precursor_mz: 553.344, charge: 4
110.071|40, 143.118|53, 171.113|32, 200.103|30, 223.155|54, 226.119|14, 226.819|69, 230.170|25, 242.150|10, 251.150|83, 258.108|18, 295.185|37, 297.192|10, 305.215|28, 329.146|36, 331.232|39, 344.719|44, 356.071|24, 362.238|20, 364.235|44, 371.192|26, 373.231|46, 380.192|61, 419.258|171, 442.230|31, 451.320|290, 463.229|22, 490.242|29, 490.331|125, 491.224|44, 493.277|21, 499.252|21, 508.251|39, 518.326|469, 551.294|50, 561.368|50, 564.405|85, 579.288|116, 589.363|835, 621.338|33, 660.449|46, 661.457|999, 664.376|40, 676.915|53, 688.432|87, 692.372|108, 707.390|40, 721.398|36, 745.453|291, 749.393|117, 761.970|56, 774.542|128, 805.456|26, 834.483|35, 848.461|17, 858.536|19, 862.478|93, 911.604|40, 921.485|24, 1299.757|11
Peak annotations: 451.320 = y1; 564.405 = y2; 661.457 = y3; 331.232 = y3++; 774.542 = y4; 911.604 = y5; 676.915 = y9++; 761.970 = y11++; 362.238 = b1; 419.258 = b2; 518.326 = b3; 589.363 = b4; 688.432 = b5; 745.453 = b6; 858.536 = b7; 1299.757 = b11; 490.331 = a3; 561.368 = a4; 143.118 = VA-CO internal; 171.113 = VA internal; 200.103 = AQ internal; 223.155 = LH-CO internal; 242.150 = GLA internal; 251.150 = LH internal; 258.108 = QE internal; 329.146 = AQE internal; 364.235 = LHI internal; 371.192 = QEL internal; 380.192 = ELH internal; 442.230 = LAQE internal; 493.277 = ELHI internal; 508.251 = QELH internal; 110.071 = immonium H; 305.215 = tag ion
First choice: (tmtpro)-GGVAVGLAQELHIPIK(tmtpro)
Est. probability: 0.99
Formula: C89[13C]14H174N22[15N]4O26 | Calculated monoisotopic mass: 2209.3444 Da | Bond coverage: 12 of 15 | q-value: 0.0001 | From protein: Signal recognition particle receptor FtsY (ftsY, Q6MNR5) | Species: Bdellovibrio bacteriovorus | Neutral mass: 2209.347 Da

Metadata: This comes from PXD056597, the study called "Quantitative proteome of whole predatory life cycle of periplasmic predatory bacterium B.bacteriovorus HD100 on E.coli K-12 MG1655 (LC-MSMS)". The sample was sourced from Bdellovibrio bacteriovorus HD100. For digestion, trypsin was used. These spectra were measured on Orbitrap Fusion Lumos.